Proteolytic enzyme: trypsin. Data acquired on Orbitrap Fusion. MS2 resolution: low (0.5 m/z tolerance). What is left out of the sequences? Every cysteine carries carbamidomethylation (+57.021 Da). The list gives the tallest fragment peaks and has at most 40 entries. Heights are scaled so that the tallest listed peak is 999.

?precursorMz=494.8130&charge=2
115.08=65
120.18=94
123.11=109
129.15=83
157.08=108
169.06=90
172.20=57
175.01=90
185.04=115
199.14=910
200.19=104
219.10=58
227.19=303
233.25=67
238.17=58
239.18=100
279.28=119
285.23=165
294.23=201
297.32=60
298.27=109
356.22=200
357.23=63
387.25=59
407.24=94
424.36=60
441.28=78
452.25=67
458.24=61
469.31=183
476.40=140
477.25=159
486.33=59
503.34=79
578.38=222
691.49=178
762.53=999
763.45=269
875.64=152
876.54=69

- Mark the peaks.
  762.53  y7
199.14  a2
227.19  b2
763.45  y7 isotope
578.38  y5
294.23  y2
691.49  y6
875.64  y8
298.27  b3
407.24  y3
120.18  imm. F
129.15  y1-H2O
503.34  y4-H2O
876.54  y8 isotope

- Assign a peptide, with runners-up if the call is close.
  IIAIGNIFK
Assignment confidence: 0.99
Alternatives: none

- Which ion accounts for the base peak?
  The ion y7 accounts for m/z 762.53: the last 7 residues (AIGNIFK), charge 1+.

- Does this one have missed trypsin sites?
  Zero.

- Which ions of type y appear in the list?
  y2, y3, y5, y6, y7 and y8.

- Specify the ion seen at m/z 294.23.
  The ion y2 accounts for m/z 294.23: the last 2 residues (FK), charge 1+.